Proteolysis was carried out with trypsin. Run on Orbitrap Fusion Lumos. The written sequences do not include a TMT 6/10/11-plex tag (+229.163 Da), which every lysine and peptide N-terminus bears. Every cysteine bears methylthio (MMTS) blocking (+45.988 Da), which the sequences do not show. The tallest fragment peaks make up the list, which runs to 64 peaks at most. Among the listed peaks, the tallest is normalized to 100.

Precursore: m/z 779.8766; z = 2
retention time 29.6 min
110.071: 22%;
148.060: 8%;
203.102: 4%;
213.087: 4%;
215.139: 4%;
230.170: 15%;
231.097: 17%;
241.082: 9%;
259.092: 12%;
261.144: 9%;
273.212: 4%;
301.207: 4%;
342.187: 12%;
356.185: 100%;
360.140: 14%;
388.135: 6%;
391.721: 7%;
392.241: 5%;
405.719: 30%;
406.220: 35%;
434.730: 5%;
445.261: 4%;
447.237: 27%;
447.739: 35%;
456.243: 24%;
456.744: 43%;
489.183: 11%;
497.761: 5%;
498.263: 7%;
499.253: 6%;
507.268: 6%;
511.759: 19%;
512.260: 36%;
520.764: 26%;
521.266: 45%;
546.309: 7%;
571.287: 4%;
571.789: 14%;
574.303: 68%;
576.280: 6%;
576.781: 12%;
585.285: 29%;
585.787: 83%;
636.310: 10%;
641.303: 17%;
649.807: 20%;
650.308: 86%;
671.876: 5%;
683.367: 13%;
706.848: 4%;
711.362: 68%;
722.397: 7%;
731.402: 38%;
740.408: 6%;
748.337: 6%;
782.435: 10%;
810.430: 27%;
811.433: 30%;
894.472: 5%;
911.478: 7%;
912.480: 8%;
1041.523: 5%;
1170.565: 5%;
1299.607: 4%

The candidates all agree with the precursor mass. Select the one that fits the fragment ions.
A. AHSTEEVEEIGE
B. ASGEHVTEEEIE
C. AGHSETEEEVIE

ASGEHVTEEEIE, candidate B. The b and y ion matches total 2 for A, 13 for B and 5 for C.

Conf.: very high
Fragment ions: y1 = 148.06 | y2 = 261.14 | b1 = 301.21 | b3 = 445.26 | b4 = 574.30 | b5 = 711.36 | b6 = 810.43 | b6^2 = 405.72 | b7 = 911.48 | b7^2 = 456.24 | b8^2 = 520.76 | b9^2 = 585.29 | b10^2 = 649.81 | b7-H2O^2 = 447.24 | b8-H2O^2 = 511.76 | b9-H2O^2 = 576.28 | a1 = 273.21 | a4 = 546.31 | a5 = 683.37 | a6 = 782.44 | int. TEE = 360.14 | int. EEE = 388.14 | int. TEEE = 489.18 | imm H = 110.07 | tag ion = 230.17